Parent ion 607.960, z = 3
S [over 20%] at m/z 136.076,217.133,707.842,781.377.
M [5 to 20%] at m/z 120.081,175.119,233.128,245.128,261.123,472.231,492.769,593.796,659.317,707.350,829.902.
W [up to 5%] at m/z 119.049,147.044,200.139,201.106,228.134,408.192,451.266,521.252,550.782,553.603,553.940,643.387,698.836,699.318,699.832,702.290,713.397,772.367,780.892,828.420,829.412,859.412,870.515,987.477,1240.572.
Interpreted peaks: imm(F) (120.081); imm(Y) (136.076); y1 (175.119); internal PF-CO (217.133); a2 (233.128); internal PF (245.128); b2 (261.123); b3 (408.192); y3 (451.266); y11+++ (472.231); y7++ (492.769); y12+++ (521.252); y13+++ (553.603); y13+++ 13C (553.940); y9++ (593.796); y10++ (659.317); y11-H2O++ (698.836); internal PMSN(deam)RD (702.290); y11++ (707.842); y5 (713.397); y12-H2O++ (772.367); y12++ (781.377); y6 (828.420); y13++ (829.902)
Putative peptide: YPFPMSN(deam)RDYVYLR
Probability correct: 0.99
PTMs: deamidation on N7
Calculated monoisotopic mass: 1820.8556 Da
Protein: Phosphatidylcholine transfer protein (PCTP, Q9UKL6)
Precursor neutral mass: 1820.858 Da
Order not fixed by the main ion series: S6-N7, Y10-V11, Y12-L13

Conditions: The origin of the sample is Homo sapiens. The protein sample was treated with trypsin for digestion. Fragmentation was done with HCD.